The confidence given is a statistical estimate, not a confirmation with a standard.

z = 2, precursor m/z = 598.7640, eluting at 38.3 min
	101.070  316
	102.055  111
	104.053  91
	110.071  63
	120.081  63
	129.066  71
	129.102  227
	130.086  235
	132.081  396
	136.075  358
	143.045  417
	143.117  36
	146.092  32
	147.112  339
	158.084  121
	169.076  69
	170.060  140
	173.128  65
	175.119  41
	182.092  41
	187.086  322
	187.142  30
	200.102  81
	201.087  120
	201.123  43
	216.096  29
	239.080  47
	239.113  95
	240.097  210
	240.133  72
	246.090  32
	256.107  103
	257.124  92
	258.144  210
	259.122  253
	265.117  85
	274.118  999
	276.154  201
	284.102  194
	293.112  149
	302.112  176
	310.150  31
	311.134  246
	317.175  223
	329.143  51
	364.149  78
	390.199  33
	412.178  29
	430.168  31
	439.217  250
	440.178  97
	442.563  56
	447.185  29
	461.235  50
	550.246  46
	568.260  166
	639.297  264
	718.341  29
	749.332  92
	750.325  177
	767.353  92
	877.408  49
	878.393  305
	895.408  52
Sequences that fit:
1. DWQQAEYEK (99%)
Modifications: none; Chemical formula: C53H73N13O19; Explained intensity: 62%; Bond coverage: 7 of 8; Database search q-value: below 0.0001; Protein: Metalloprotease TldD/E C-terminal domain-containing protein (HMPREF9195_00436, A0AA87NSM9); Residues: 200-208; Observed mass: 1195.513 Da
Peaks accounted for: 147.112: y1; 276.154: y2; 439.217: y3; 568.260: y4; 639.297: y5; 767.353: y6; 895.408: y7; 302.112: b2; 430.168: b3; 129.102: y1-H2O; 130.086: y1-NH3; 258.144: y2-H2O; 550.246: y4-H2O; 750.325: y6-NH3; 877.408: y7-H2O; 878.393: y7-NH3; 284.102: b2-H2O; 274.118: a2; 200.102: int. QA; 201.087: int. AE; 257.124: int. QQ; 265.117: int. EY-CO; 293.112: int. EY; 311.134: int. QAE-H2O; 329.143: int. QAE; 364.149: int. AEY; 101.070: imm(Q); 102.055: imm(E); 136.075: imm(Y)

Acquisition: Experimental condition: material: cell pellet. The proteins underwent trypsin digestion. The instrument was Q Exactive.